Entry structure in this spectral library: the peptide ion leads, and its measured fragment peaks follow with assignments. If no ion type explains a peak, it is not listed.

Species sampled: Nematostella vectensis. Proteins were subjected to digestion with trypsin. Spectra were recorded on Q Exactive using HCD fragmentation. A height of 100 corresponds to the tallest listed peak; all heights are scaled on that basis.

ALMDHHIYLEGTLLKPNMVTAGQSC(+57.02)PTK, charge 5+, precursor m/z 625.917
```
248.161;12 [y(2)]
249.160;30 [internal IY-CO]
277.154;11 [internal IY]
327.203;13 [y(3)-H2O]
343.143;25 [internal PNM]
345.213;77 [y(3)]
351.666;8 [y(6)-H2O++]
380.671;10 [y(7)-NH3++]
442.212;11 [internal PNMV]
471.239;17 [internal KPNM]
491.233;35 [b(8)++]
505.244;25 [y(4)]
547.777;33 [b(9)++]
592.276;88 [y(5)]
612.298;50 [b(10)++]
640.804;22 [b(11)++]
649.673;12 [b(17)+++]
650.012;19 [b(17)+++ isotope]
682.328;77 [b(12)-H2O++]
691.331;30 [b(12)++]
693.354;13 [b(18)+++]
703.308;21 [y(6)-NH3]
705.309;22 [b(6)]
720.333;21 [y(6)]
726.377;22 [b(19)+++]
738.865;35 [b(13)-H2O++]
747.873;22 [b(13)++]
748.372;23 [b(13)++ isotope]
760.320;17 [y(7)-NH3]
777.354;100 [y(7)]
804.417;22 [b(14)++]
818.396;26 [b(7)]
848.391;52 [y(8)]
949.439;72 [y(9)]
974.008;27 [b(17)++]
981.455;22 [b(8)]
1039.537;20 [b(18)++]
1094.540;10 [b(9)]
1223.596;11 [b(10)]
1607.828;10 [b(14)]
```
How sure: 99%

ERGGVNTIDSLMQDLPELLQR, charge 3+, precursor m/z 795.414
```
173.128;12 [internal SL-CO]
175.119;9 [y(1)]
201.123;8 [internal SL]
260.105;6 [internal MQ]
375.135;7 [internal MQD]
378.225;12 [y(6)++]
416.260;10 [y(3)]
515.254;10 [b(10)++]
529.347;13 [y(4)]
658.395;8 [y(5)]
697.326;8 [b(7)-NH3]
714.352;10 [b(7)]
755.438;100 [y(6)]
868.513;30 [y(7)]
942.469;10 [b(9)]
983.537;29 [y(8)]
1011.487;27 [b(10)-H2O]
1012.510;9 [y(18)-H2O++]
1029.495;12 [b(10)]
1111.602;24 [y(9)]
1142.564;26 [b(11)]
1242.648;11 [y(10)]
```
How sure: 99%

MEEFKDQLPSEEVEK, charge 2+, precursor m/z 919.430
```
129.102;52 [y(1)-H2O]
130.086;10 [y(1)-NH3]
147.113;12 [y(1)]
233.095;21 [a(2)]
258.145;18 [y(2)-H2O]
259.091;13 [internal EE]
261.090;49 [b(2)]
276.155;13 [y(2)]
390.133;72 [b(3)]
504.264;10 [y(4)]
671.284;13 [internal PSEEVE]
780.325;14 [b(6)]
817.389;100 [y(7)]
930.474;14 [y(8)]
1021.466;39 [b(8)]
1173.570;47 [y(10)]
```
How sure: 99%